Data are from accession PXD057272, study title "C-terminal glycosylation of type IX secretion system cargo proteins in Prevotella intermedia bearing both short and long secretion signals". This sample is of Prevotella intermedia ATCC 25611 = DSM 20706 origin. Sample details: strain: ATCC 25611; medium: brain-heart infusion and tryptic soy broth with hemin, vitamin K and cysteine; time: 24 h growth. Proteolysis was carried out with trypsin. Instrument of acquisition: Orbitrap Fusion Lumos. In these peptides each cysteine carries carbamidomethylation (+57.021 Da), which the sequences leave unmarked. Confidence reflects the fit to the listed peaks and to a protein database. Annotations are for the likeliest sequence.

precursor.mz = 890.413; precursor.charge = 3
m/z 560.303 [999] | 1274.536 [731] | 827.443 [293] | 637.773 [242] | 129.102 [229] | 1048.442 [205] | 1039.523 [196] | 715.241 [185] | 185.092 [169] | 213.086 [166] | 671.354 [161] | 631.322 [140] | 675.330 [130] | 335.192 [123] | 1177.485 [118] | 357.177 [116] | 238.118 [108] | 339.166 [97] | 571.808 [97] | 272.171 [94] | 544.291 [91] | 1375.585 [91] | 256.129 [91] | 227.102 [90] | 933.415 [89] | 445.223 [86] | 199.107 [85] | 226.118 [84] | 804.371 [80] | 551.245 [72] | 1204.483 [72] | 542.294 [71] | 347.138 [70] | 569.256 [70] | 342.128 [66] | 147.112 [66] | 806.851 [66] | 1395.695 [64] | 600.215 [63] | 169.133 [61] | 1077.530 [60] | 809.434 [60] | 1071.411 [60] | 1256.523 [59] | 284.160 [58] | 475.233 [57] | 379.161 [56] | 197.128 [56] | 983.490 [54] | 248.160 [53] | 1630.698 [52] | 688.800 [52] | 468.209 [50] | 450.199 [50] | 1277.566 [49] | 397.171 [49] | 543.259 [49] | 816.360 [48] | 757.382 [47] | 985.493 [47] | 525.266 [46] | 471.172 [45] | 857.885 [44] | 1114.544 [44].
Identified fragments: y1 +K (147.112), y2 +T (248.160), y3 +S (335.192), y5 +PQ (560.303), y6 +D (675.330), y7 +E (804.371), y8 +E (933.415), y9 +D (1048.442), y10 +E (1177.485), y11 +P (1274.536), y11++ (637.773), y12 +T (1375.585), y15 +PSA (1630.698), b4 (445.223), b5 +V (544.291), b6 +S (631.322), b8 +PV (827.443), b10 +PD (1039.523), b14 (1395.695), y5-H2O (542.294), y11-H2O (1256.523), y15-H2O++ (806.851), b8-H2O (809.434), a2 (129.102), internal PV-CO (169.133), internal SP (185.092), internal PV (197.128), internal TP (199.107), internal PD (213.086), internal PQ (226.118), internal PE (227.102), internal PSA-H2O (238.118), internal PSA (256.129), internal VSP (284.160), internal PED (342.128), internal CVS (347.138), internal PSAT (357.177), internal PDPS (397.171), internal PDPSA (468.209), internal PEDE (471.172), internal KCVS (475.233), internal PDPSAT (569.256), internal PEDEE (600.215), internal PEDEED (715.241)
Likeliest peptide: GVKCVSPVPDPSATPEDEEDPQSTK [0.99]
Modifications: only the fixed ones
Chemical formula: C111H177N29O45S
Calculated mass: 2668.2174 Da
Backbone bonds with an ion: 16 of 24
Measured neutral mass: 2668.217 Da